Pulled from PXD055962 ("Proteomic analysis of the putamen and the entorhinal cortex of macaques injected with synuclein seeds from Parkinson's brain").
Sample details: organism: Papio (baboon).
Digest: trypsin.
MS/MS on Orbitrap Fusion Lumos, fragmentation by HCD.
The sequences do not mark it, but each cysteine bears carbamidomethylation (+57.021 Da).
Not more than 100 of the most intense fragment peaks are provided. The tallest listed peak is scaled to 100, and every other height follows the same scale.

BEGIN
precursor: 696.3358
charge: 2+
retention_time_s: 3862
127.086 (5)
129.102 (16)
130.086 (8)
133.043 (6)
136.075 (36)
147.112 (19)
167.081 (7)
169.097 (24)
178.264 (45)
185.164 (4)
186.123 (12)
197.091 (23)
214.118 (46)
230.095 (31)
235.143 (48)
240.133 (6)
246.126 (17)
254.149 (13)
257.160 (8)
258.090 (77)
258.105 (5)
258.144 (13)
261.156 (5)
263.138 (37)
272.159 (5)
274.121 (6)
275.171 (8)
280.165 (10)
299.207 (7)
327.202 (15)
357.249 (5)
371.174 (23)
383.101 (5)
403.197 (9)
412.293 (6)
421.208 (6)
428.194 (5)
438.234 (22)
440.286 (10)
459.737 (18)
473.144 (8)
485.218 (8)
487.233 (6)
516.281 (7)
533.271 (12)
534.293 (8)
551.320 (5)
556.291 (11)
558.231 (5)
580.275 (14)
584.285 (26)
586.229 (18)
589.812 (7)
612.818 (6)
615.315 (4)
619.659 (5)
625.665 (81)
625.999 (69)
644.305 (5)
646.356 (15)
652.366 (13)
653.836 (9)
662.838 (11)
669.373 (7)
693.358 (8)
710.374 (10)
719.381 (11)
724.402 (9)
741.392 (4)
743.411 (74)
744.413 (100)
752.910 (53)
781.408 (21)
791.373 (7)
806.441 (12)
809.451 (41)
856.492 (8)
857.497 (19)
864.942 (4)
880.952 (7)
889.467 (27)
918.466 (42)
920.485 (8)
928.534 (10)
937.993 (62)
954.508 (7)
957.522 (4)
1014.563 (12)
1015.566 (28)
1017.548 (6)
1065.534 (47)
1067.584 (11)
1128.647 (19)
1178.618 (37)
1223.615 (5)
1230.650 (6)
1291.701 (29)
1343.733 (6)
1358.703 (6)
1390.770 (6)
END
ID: [Gln->pyro-Glu]-QSCNILISTMNK - very likely
PTMs: cyclisation to pyroglutamate on the N-terminus; Elemental formula: C57H98N16O20S2; Precursor mass error: -1.0 ppm; Share of listed intensity explained: 8%; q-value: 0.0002; Protein: Dynactin subunit 1 (DCTN1, A0A8I5NN68); Precursor neutral mass: 1390.657 Da; Order not fixed by the main ion series: Q1-N4, S8-M10
Assigned peaks: 147.112 (y1), 261.156 (y2), 580.275 (y5), 693.358 (y6), 806.441 (y7), 473.144 (b4), 586.229 (b5), 129.102 (y1-H2O), 130.086 (y1-NH3), 1015.566 (y9-H2O), 558.231 (a5), 133.043 (Imm-C(cam))
Probably co-isolated: VNPCIGGVILFHETLYQK (3+, m/z 696.70): 214.118 (b2), 275.171 (y2), 438.234 (y3), 551.320 (y4), 584.285 (b5), 652.366 (y5), 781.408 (y6), 918.466 (y7), 1065.534 (y8), 1178.618 (y9), 1291.701 (y10), 1390.770 (y11)